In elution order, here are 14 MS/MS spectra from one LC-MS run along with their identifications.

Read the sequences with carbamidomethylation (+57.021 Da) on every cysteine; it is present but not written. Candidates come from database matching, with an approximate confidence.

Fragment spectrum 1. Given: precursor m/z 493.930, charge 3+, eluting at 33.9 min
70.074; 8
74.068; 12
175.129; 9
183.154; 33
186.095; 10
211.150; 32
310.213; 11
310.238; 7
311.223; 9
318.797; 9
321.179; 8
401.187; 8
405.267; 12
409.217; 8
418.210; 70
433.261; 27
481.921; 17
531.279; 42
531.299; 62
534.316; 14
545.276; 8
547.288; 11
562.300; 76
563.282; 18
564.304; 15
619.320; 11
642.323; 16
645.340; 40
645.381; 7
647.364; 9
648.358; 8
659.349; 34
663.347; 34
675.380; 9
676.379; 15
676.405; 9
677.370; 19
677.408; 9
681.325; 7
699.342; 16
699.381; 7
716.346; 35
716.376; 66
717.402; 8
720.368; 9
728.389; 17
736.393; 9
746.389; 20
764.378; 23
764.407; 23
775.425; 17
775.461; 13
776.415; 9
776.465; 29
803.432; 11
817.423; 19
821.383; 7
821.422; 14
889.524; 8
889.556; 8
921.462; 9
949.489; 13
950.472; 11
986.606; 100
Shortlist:
1. RYLETTGQLNER (0.99)
Interpreted peaks: 321.179 -> y5-H2O^2, 401.187 -> y3-NH3, 405.267 -> a3, 409.217 -> y7^2, 418.210 -> y3, 433.261 -> b3, 531.279 -> y4, 534.316 -> a4, 545.276 -> b4-NH3, 562.300 -> b4, 642.323 -> y5-NH3, 645.340 -> b5-H2O, 659.349 -> y5, 663.347 -> b5, 699.342 -> y6-NH3, 716.376 -> y6, 746.389 -> b6-H2O, 764.407 -> b6, 803.432 -> b7-H2O, 817.423 -> y7, 821.422 -> b7, 949.489 -> b8

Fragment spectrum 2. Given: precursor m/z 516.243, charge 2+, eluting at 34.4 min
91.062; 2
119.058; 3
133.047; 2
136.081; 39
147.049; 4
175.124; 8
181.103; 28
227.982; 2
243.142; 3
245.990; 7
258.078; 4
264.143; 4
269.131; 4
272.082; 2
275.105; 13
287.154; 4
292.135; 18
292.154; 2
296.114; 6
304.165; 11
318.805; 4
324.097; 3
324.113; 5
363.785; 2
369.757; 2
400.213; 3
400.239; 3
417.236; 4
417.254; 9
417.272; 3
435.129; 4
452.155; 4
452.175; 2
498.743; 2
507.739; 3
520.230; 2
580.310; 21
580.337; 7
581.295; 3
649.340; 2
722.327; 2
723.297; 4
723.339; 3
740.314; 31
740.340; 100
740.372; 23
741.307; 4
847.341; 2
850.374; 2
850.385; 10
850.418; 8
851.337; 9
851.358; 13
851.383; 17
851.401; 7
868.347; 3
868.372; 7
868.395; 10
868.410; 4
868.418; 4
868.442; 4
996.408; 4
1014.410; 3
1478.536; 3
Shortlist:
1. YQCYIER (0.99)
Interpreted peaks: 133.047 -> immonium C(cam), 136.081 -> a1, 175.124 -> y1, 264.143 -> a2, 275.105 -> b2-NH3, 292.135 -> b2, 304.165 -> y2, 400.213 -> y3-NH3, 417.254 -> y3, 435.129 -> b3-NH3, 452.155 -> b3, 507.739 -> precursor-NH3^2, 580.310 -> y4, 722.327 -> y5-H2O, 723.297 -> y5-NH3, 740.340 -> y5, 850.385 -> y6-H2O, 851.383 -> y6-NH3, 868.395 -> y6

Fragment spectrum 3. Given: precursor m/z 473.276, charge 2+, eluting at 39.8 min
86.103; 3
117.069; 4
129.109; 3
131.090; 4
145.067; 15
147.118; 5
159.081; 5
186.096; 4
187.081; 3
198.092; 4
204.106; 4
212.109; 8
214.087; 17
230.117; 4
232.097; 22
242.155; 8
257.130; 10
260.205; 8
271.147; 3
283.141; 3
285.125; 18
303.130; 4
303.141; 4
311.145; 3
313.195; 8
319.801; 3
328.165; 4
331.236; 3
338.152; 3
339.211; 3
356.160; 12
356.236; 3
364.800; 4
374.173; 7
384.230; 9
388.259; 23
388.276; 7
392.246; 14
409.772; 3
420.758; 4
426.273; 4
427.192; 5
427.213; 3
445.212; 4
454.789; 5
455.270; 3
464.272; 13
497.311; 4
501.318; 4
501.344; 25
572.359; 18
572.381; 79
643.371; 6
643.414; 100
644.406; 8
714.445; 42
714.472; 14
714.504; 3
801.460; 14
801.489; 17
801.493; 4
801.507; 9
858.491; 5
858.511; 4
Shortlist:
1. SGSAAALGAIK (0.99)
Interpreted peaks: 117.069 -> a2, 145.067 -> b2, 147.118 -> y1, 159.081 -> internal SA, 204.106 -> a3, 212.109 -> internal SAA-H2O, 214.087 -> b3-H2O, 230.117 -> internal SAA, 232.097 -> b3, 242.155 -> internal ALG, 260.205 -> y2, 285.125 -> b4-H2O, 303.130 -> b4, 331.236 -> y3, 356.160 -> b5-H2O, 374.173 -> b5, 388.259 -> y4, 392.246 -> y9-H2O^2, 420.758 -> y10-H2O^2, 427.192 -> b6-H2O, 445.212 -> b6, 464.272 -> precursor-H2O^2, 501.344 -> y5, 572.381 -> y6, 643.414 -> y7, 714.445 -> y8, 801.489 -> y9, 858.511 -> y10

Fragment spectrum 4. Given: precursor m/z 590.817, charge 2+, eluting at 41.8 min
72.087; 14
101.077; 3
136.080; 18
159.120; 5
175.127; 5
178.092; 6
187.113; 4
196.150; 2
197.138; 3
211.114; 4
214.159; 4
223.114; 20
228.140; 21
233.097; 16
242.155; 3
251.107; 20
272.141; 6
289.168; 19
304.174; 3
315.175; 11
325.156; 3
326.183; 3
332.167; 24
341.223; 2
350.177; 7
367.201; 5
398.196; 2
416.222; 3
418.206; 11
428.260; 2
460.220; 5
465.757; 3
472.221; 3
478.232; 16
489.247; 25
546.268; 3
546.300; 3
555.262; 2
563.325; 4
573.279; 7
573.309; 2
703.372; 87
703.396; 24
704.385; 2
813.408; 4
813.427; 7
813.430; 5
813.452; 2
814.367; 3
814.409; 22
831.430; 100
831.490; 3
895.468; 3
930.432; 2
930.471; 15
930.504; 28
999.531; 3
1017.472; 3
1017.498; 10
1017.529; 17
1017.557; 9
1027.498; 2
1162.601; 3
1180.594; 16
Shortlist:
1. YSVQITAENR (0.99)
Interpreted peaks: 136.080 -> a1, 214.159 -> internal QI-CO, 223.114 -> a2, 233.097 -> b2-H2O, 242.155 -> internal QI, 251.107 -> b2, 272.141 -> y2-NH3, 289.168 -> y2, 332.167 -> b3-H2O, 341.223 -> internal VQI, 350.177 -> b3, 416.222 -> y7^2, 418.206 -> y3, 460.220 -> b4-H2O, 465.757 -> y8^2, 472.221 -> y4-NH3, 478.232 -> b4, 489.247 -> y4, 573.279 -> y5-NH3, 573.309 -> b5-H2O, 703.372 -> y6, 704.385 -> y6 13C, 813.427 -> y7-H2O, 814.409 -> y7-NH3, 831.430 -> y7, 930.504 -> y8, 999.531 -> y9-H2O, 1017.529 -> y9, 1180.594 -> precursor

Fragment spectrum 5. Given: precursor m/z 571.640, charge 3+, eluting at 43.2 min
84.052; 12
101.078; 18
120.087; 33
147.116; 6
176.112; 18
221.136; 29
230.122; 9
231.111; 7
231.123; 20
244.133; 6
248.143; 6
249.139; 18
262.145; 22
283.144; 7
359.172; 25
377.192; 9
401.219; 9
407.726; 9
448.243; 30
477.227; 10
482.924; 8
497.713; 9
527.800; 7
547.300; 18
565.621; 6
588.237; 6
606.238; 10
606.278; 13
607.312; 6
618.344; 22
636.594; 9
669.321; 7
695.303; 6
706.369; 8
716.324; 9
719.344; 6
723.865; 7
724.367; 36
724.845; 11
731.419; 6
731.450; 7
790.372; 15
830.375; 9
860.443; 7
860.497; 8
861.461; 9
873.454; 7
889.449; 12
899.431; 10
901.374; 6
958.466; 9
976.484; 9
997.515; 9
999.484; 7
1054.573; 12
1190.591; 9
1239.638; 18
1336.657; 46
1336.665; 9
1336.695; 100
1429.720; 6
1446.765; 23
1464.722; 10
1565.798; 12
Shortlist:
1. FTQPGQGHEIAVSVDK (0.99)
Interpreted peaks: 147.116 -> y1, 221.136 -> a2, 231.111 -> b2-H2O, 244.133 -> y2-H2O, 262.145 -> y2, 283.144 -> internal QPG, 359.172 -> b3-H2O, 377.192 -> b3, 448.243 -> y4, 477.227 -> internal PGQGH, 527.800 -> y10^2, 547.300 -> y5, 565.621 -> precursor-H2O^3, 618.344 -> y6, 716.324 -> b7, 723.865 -> y14-H2O^2, 724.367 -> y14-NH3^2, 731.419 -> y7, 860.497 -> y8, 997.515 -> y9, 1054.573 -> y10, 1239.638 -> y12, 1336.695 -> y13, 1446.765 -> y14-H2O, 1464.722 -> y14, 1565.798 -> y15

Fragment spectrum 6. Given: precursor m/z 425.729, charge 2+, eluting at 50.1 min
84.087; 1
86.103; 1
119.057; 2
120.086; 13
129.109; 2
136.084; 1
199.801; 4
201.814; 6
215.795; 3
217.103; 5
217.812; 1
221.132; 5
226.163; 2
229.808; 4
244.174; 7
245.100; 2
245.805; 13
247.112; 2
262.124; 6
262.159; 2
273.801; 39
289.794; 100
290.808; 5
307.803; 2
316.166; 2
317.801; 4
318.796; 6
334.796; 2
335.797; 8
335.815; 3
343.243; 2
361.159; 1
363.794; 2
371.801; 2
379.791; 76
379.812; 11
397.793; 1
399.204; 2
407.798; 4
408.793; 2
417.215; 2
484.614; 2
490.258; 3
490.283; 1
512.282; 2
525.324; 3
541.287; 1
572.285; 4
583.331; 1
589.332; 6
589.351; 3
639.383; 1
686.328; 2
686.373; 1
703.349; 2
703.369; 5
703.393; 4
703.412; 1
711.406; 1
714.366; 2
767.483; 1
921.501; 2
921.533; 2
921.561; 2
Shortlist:
1. FNVM[Oxidation]VPK (0.90)
Interpreted peaks: 120.086 -> a1, 244.174 -> y2, 245.100 -> b2-NH3, 262.124 -> b2, 343.243 -> y3, 417.215 -> precursor-NH3^2, 490.258 -> y4, 589.332 -> y5, 639.383 -> y6-CH4SO, 686.328 -> b6-H2O, 686.373 -> y6-NH3, 703.369 -> y6

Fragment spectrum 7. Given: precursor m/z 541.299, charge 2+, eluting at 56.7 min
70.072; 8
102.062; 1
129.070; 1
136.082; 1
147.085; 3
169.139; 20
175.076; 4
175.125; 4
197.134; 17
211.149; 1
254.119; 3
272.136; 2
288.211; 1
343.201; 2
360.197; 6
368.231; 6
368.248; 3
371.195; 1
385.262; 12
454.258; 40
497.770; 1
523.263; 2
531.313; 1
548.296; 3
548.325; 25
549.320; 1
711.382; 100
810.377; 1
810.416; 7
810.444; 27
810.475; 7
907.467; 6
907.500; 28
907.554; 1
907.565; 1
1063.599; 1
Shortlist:
1. SSPVYYPLR (0.99)
Interpreted peaks: 175.076 -> b2, 175.125 -> y1, 197.134 -> internal PV, 211.149 -> internal PL, 254.119 -> b3-H2O, 272.136 -> b3, 288.211 -> y2, 343.201 -> a4, 360.197 -> internal PVY, 368.231 -> y3-NH3, 371.195 -> b4, 385.262 -> y3, 454.258 -> y7^2, 497.770 -> y8^2, 523.263 -> internal PVYY, 531.313 -> y4-NH3, 548.325 -> y4, 549.320 -> y4 13C, 711.382 -> y5, 810.444 -> y6, 907.467 -> b8, 907.500 -> y7

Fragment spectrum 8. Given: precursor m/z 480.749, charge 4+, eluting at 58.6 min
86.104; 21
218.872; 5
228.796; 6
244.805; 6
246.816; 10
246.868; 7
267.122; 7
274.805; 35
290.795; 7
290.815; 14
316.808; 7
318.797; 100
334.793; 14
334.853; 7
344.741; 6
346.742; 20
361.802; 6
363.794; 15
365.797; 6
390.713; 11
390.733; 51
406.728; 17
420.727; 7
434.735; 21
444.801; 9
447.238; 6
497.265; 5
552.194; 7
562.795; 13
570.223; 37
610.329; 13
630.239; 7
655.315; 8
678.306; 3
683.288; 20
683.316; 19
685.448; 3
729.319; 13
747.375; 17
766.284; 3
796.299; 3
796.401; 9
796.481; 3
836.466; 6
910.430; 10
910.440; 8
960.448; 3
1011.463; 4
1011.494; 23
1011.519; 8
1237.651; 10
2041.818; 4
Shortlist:
1. HETSDLLITYHYGGSVK (0.90)
Interpreted peaks: 552.194 -> b5-H2O, 562.795 -> y10^2, 570.223 -> b5, 610.329 -> y6, 655.315 -> a6, 683.288 -> b6, 747.375 -> y7, 796.401 -> b7, 910.440 -> y8, 1011.494 -> y9, 1237.651 -> y11

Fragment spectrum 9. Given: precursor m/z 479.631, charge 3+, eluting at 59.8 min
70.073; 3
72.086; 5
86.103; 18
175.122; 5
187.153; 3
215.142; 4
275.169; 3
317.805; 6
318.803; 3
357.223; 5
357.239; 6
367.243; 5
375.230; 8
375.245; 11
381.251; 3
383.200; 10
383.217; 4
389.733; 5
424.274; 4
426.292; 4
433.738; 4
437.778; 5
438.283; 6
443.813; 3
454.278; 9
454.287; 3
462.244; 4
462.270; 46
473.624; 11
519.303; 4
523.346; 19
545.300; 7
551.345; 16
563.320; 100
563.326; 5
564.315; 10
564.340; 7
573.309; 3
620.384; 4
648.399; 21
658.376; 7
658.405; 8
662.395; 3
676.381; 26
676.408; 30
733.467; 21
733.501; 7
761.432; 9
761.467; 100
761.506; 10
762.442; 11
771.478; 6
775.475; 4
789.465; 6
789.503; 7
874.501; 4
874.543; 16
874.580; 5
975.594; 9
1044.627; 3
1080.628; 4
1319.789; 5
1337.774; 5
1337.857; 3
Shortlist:
1. VTRPPPLLTSSLR (0.99)
Interpreted peaks: 175.122 -> y1, 215.142 -> internal LT, 357.223 -> b3, 375.230 -> y3, 381.251 -> b7^2, 437.778 -> b8^2, 438.283 -> b8^2 13C, 454.278 -> b4, 462.270 -> y4, 473.624 -> precursor-H2O^3, 545.300 -> y5-H2O, 551.345 -> b5, 563.320 -> y5, 564.315 -> y5 13C, 620.384 -> a6, 648.399 -> b6, 658.376 -> y6-H2O, 676.408 -> y6, 733.467 -> a7, 761.467 -> b7, 771.478 -> y7-H2O, 789.465 -> y7, 874.543 -> b8, 975.594 -> b9, 1044.627 -> b10-H2O, 1080.628 -> y10, 1319.789 -> y12-H2O, 1337.774 -> y12

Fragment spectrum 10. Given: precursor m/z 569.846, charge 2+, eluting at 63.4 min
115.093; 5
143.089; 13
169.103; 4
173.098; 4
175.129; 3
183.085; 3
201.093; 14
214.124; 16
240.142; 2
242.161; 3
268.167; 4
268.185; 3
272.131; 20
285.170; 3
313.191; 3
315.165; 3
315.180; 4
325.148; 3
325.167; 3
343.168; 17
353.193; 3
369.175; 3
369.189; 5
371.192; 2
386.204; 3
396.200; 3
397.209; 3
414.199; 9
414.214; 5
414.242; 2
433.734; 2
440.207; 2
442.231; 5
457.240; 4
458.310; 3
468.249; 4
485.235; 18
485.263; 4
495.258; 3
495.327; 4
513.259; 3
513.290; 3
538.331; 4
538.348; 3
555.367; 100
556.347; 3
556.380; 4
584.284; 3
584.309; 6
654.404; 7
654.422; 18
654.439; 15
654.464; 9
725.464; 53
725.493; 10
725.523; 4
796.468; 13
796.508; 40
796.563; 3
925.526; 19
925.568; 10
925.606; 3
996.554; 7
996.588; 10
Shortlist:
1. AAAEAAVPGLLR (0.99)
Interpreted peaks: 214.124 -> b3, 268.167 -> internal AVP, 315.165 -> a4, 325.148 -> b4-H2O, 343.168 -> b4, 371.192 -> internal EAAV, 386.204 -> a5, 396.200 -> b5-H2O, 414.199 -> b5, 457.240 -> a6, 458.310 -> y4, 485.235 -> b6, 538.331 -> y5-NH3, 555.367 -> y5, 556.380 -> y5 13C, 584.309 -> b7, 654.422 -> y6, 725.464 -> y7, 796.508 -> y8, 925.526 -> y9, 996.588 -> y10

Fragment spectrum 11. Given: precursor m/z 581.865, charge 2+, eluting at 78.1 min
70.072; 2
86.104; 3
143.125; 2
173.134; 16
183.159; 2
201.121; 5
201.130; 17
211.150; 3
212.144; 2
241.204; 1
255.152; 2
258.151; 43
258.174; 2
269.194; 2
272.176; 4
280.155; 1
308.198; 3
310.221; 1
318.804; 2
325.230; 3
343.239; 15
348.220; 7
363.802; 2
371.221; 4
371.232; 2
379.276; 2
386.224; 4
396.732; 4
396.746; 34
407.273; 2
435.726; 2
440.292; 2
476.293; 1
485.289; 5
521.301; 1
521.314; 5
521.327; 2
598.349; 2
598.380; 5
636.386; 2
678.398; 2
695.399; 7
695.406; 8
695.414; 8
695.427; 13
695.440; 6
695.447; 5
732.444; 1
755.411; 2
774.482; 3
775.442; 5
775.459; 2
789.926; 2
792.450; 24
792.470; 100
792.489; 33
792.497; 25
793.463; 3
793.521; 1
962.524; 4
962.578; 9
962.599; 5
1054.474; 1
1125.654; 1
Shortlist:
1. SLGLPPLVNPR (0.99)
Interpreted peaks: 173.134 -> a2, 201.121 -> b2, 211.150 -> internal LP, 255.152 -> y2-NH3, 258.151 -> b3, 272.176 -> y2, 308.198 -> internal LPP, 310.221 -> internal PLV, 343.239 -> a4, 348.220 -> y6^2, 371.232 -> b4, 386.224 -> y3, 396.746 -> y7^2, 407.273 -> internal PPLV, 485.289 -> y4, 521.314 -> internal PPLVN, 598.380 -> y5, 678.398 -> b7, 695.414 -> y6, 775.442 -> y7-NH3, 792.470 -> y7, 793.463 -> y7 13C, 962.578 -> y9

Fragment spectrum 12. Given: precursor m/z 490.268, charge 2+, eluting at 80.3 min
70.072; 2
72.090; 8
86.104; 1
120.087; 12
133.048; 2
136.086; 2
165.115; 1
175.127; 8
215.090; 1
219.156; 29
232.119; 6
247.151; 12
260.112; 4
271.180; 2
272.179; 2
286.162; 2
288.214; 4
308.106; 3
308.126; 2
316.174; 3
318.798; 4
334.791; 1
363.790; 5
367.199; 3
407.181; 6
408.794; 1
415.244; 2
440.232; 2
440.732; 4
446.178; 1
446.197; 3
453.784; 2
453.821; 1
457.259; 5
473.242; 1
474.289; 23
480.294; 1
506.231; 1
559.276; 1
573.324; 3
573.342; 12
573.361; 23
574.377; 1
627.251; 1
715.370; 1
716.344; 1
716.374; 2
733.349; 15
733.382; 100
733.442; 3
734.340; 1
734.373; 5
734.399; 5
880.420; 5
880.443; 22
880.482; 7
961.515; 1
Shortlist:
1. VFCVWIR (0.99)
Interpreted peaks: 175.127 -> y1, 219.156 -> a2, 247.151 -> b2, 260.112 -> internal CV, 271.180 -> y2-NH3, 286.162 -> internal VW, 288.214 -> y2, 308.106 -> internal FC, 367.199 -> y5^2, 407.181 -> b3, 440.732 -> y6^2, 446.197 -> internal CVW, 457.259 -> y3-NH3, 474.289 -> y3, 506.231 -> b4, 559.276 -> internal CVWI, 573.342 -> y4, 716.344 -> y5-NH3, 733.382 -> y5, 734.373 -> y5 13C, 880.443 -> y6

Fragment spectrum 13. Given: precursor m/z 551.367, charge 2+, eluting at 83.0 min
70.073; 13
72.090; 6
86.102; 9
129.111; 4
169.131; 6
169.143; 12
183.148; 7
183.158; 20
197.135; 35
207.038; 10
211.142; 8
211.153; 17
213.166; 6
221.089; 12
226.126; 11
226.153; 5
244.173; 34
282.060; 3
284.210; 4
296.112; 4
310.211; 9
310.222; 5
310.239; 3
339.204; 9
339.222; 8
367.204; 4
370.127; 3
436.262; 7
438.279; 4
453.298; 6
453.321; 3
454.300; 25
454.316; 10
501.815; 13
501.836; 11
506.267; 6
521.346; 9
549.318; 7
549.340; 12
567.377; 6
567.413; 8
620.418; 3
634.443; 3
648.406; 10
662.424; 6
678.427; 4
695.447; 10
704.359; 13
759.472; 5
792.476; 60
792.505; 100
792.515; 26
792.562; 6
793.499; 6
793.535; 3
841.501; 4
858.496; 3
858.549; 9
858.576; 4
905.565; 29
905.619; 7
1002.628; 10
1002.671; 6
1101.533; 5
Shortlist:
1. VPLPQLPLPK (0.99)
Interpreted peaks: 169.131 -> a2, 183.148 -> internal PL-CO, 197.135 -> b2, 211.142 -> internal PL, 226.153 -> y2-H2O, 244.173 -> y2, 310.211 -> b3, 339.204 -> internal LPQ, 453.298 -> y8^2, 454.300 -> y4, 501.815 -> y9^2, 549.340 -> internal PLPQL, 567.377 -> y5, 620.418 -> a6, 648.406 -> b6, 678.427 -> y6-NH3, 695.447 -> y6, 792.505 -> y7, 793.499 -> y7 13C, 841.501 -> b8-NH3, 858.549 -> b8, 905.565 -> y8, 1002.628 -> y9

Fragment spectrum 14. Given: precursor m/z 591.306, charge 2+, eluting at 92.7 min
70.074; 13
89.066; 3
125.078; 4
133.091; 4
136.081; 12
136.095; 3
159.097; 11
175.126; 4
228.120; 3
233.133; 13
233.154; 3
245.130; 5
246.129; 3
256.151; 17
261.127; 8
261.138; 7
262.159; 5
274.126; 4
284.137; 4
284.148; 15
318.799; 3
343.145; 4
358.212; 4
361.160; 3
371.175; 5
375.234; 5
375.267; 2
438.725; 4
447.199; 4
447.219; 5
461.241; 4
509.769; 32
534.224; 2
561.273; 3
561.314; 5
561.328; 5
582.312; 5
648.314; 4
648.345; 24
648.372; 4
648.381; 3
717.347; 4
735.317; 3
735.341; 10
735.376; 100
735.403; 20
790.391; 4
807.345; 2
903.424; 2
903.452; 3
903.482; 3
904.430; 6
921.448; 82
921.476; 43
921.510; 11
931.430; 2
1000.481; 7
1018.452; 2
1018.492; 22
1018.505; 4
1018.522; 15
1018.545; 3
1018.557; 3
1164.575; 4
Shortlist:
1. YPWSSWLSR (0.99)
Interpreted peaks: 136.081 -> a1, 175.126 -> y1, 233.133 -> a2, 245.130 -> y2-NH3, 261.127 -> b2, 262.159 -> y2, 284.137 -> internal PW, 358.212 -> y3-NH3, 371.175 -> internal PWS, 375.234 -> y3, 447.199 -> b3, 461.241 -> y7^2, 509.769 -> y8^2, 534.224 -> b4, 561.314 -> y4, 648.345 -> y5, 717.347 -> y6-H2O, 735.376 -> y6, 807.345 -> b6, 903.452 -> y7-H2O, 904.430 -> y7-NH3, 921.448 -> y7, 1000.481 -> y8-H2O, 1018.505 -> y8

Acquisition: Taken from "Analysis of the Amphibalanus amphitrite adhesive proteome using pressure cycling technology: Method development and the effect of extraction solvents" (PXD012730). The sample comes from Amphibalanus amphitrite. The study develops a pressure cycling technology workflow for extracting and digesting proteins from acorn barnacle adhesive (gummy glue) for proteomics. It compares several extraction solvents under pressure (100% or 30% hexafluoroisopropanol, 8 M urea, 60% methanol and combinations), each in triplicate. The protease here was trypsin. Measurements were performed with TripleTOF 5600 as the instrument.